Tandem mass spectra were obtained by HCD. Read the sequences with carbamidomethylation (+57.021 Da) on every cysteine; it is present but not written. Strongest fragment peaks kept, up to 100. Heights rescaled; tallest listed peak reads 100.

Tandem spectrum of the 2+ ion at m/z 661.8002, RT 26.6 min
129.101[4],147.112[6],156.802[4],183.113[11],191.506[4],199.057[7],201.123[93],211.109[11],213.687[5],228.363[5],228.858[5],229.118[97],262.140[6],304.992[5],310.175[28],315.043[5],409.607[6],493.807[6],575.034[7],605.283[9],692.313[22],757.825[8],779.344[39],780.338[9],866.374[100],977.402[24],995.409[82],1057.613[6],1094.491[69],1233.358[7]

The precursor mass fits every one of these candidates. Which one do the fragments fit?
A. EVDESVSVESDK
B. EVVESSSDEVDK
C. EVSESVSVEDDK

B - EVVESSSDEVDK.

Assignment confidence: 99%
Fragment annotation: y1 (147.112); y2 (262.140); y5 (605.283); y6 (692.313); y7 (779.344); y8 (866.374); y9 (995.409); y10 (1094.491); b2 (229.118); y1-H2O (129.101); y9-H2O (977.402); b2-H2O (211.109); b3-H2O (310.175); a2 (201.123)